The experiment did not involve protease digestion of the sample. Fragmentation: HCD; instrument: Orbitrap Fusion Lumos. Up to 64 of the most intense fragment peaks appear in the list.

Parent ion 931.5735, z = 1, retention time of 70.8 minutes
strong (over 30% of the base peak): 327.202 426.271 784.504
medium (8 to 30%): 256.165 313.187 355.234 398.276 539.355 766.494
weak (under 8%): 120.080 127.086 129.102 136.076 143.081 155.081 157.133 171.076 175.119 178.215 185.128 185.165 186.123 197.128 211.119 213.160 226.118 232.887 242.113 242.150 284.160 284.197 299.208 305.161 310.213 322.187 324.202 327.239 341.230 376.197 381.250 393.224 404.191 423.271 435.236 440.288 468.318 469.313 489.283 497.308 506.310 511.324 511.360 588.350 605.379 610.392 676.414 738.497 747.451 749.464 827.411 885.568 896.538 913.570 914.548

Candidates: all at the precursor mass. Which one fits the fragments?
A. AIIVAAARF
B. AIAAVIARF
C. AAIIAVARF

Option B: AIAAVIARF. b and y ions that find a matching peak: 8 for A, 13 for B and 9 for C.

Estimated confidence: firm, 99%
Explained peaks: 327.202 [b4]; 426.271 [b5]; 766.494 [b8]; 256.165 [b3]; 398.276 [a5]; 355.234 [int IAAV]; 539.355 [b6]; 242.150 [int AAV]; 299.208 [a4]; 185.128 [b2]; 322.187 [y2]; 738.497 [a8]; 489.283 [y4-NH3]; 914.548 [parent-NH3]; 393.224 [y3]; 284.197 [int AVI]; 157.133 [a2]; 610.392 [b7]; 506.310 [y4]; 749.464 [b8-NH3]; 676.414 [y6]; 120.080 [imm F]; 511.360 [a6]; 588.350 [y5-NH3]; 747.451 [y7]; 605.379 [y5]; 143.081 [int AA]; 213.160 [int VI]; 341.230 [int IAR]; 185.165 [int VI-CO]